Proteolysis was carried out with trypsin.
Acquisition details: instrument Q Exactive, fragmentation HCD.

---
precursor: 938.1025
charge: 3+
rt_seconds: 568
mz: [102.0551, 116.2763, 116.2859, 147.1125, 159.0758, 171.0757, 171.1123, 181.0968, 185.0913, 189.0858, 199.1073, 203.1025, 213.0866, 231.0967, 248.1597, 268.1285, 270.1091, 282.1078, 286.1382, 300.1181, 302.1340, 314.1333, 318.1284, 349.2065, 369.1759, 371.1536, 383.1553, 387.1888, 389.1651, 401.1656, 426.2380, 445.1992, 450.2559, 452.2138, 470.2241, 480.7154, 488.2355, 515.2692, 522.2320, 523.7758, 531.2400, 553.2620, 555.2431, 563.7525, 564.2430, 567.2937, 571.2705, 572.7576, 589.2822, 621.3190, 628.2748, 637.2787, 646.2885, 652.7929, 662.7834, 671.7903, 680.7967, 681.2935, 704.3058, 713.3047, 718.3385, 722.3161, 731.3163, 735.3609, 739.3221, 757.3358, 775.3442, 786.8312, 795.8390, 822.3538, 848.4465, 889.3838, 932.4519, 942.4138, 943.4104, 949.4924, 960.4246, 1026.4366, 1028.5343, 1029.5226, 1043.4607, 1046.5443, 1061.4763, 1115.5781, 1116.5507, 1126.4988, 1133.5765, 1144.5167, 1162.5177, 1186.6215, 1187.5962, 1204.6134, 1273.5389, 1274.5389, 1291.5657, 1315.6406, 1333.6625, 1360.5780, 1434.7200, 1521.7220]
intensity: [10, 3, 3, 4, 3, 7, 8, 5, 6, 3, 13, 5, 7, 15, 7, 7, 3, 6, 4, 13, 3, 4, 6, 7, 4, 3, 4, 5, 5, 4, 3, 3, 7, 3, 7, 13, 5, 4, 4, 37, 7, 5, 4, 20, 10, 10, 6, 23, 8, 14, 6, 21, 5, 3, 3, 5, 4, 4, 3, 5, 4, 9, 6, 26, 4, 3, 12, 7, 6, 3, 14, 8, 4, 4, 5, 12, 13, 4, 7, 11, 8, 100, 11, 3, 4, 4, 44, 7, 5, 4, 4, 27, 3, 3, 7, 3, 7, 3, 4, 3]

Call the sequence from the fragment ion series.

With a charge of 3+, the precursor at m/z 938.1025 amounts to 2811.286 Da as a neutral molecule.

y-ion series, C-terminus onward, starting at 19.018 (water plus a proton):
y1 147.1125: +128.0947 = K
y2 248.1597: +101.0472 = T
y3 349.2065: +101.0468 = T
y4 450.2559: +101.0494 = T
y6 621.3190: +171.0631 = tentatively G + N, order unknown
y7 735.3609: +114.0419 = N
y8 848.4465: +113.0856 = L/I
y9 949.4924: +101.0459 = T
y10 1046.5443: +97.0519 = P
y11 1133.5765: +87.0322 = S
y12 1204.6134: +71.0369 = A
y13 1333.6625: +129.0491 = E
From: last y ion; to: whole peptide (MH+); difference: 1478.63 = an unassigned stretch

From a start of one proton (1.007), the b ions read from the N-terminal end:
b2 199.1073: +198.1000 = tentatively P + T, order unknown
b3 286.1382: +87.0309 = S
b4 387.1888: +101.0506 = T
b5 488.2355: +101.0467 = T
b6 589.2822: +101.0467 = T
b 775.3442: +186.0620 = tentatively W, or A + D, or E + G, order unknown
b 889.3838: +114.0396 = N
b 960.4246: +71.0408 = A
b 1061.4763: +101.0517 = T
b 1162.5177: +101.0414 = T
b 1291.5657: +129.0480 = E

Given the precursor mass, the b ion at 1291.5657 and the y ion at 1333.6625 break bonds that are 188.07 apart: tentatively G + M, or S + T, order unknown

So far the sequence reads [gap 198.1000]STTT[gap 186.0620]NATTE[gap 188.07]EASPTLN[gap 171.0631]TTTK, with masses in place of the unread parts. Mass does not tell L from I, so L stands for either.

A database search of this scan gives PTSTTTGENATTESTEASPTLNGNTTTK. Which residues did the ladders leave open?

PT accounts for the 198.1000 gap (calc. 198.100).
GE accounts for the 186.0620 gap (calc. 186.064).
ST accounts for the 188.07 gap (calc. 188.080).
GN accounts for the 171.0631 gap (calc. 171.064).
Its calculated mass is 2811.289 Da, and the precursor gives 2811.286.

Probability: 0.99
Assignments: 102.06 imm. E; 147.11 y1; 159.08 int(TG); 171.08 int(TS-H2O); 171.11 a2; 181.10 b2-H2O; 185.09 int(SP); 189.09 int(TS); 199.11 b2; 203.10 int(TT); 213.09 int(TE-H2O); 231.10 int(TE); 248.16 y2; 268.13 b3-H2O; 286.14 b3; 300.12 int(TES-H2O); 302.13 int(TEA); 318.13 int(TES); 349.21 y3; 369.18 b4-H2O; 387.19 b4; 389.17 int(TTGE); 450.26 y4; 470.22 b5-H2O; 488.24 b5; 515.27 y10-NH3++; 523.78 y10++; 567.29 y11++; 571.27 b6-H2O; 589.28 b6; 621.32 y6; 718.34 y7-NH3; 735.36 y7; 757.34 b8-H2O; 775.34 b8; 848.45 y8; 889.38 b9; 942.41 b10-H2O; 943.41 b10-H2O isotope; 949.49 y9; 960.42 b10; 1028.53 y10-H2O; 1029.52 y10-NH3; 1043.46 b11-H2O; 1046.54 y10; 1061.48 b11; 1115.58 y11-H2O; 1116.55 y11-NH3; 1133.58 y11; 1144.52 b12-H2O; 1162.52 b12; 1187.60 y12-NH3; 1204.61 y12; 1273.54 b13-H2O; 1274.54 b13-NH3; 1291.57 b13; 1315.64 y13-H2O; 1333.66 y13; 1360.58 b14-H2O; 1521.72 y15